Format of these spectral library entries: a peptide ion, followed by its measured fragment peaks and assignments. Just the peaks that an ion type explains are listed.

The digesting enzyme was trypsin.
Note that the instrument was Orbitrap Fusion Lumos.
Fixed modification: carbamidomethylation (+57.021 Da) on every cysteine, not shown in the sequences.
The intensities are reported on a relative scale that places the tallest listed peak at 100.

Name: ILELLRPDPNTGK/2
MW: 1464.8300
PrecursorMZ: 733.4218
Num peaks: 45
129.102 8 y1-H2O
130.086 4 y1-NH3
147.113 7 y1
186.123 3 y2-H2O
199.180 26 a2
204.134 16 y2
212.103 3 PN internal
215.138 2 LE-CO internal
227.175 17 b2
243.134 4 LE internal
287.171 3 y3-H2O
305.181 16 y3
313.149 4 PNT internal
356.217 15 b3
369.185 2 RPD internal
370.173 2 PNTG internal
402.198 1 y4-NH3
419.225 3 y4
441.309 2 a4
469.300 5 b4
482.272 4 LRPD internal
498.266 6 y5-H2O
499.253 5 y5-NH3
516.277 58 y5
582.385 1 b5
710.346 3 y7-H2O
710.491 2 a6
728.356 8 y7
738.485 14 b6
867.432 3 y8-NH3
884.458 8 y8
950.565 100 b8
980.522 2 y9-NH3
997.544 10 y9
1110.627 11 y10
1133.667 4 a10
1161.660 13 b10
1222.650 9 y11-NH3
1234.708 6 a11
1239.667 32 y11
1244.687 2 b11-H2O
1262.709 2 b11
1319.724 5 b12
1334.740 2 y12-H2O
1352.751 17 y12
Probability: 0.99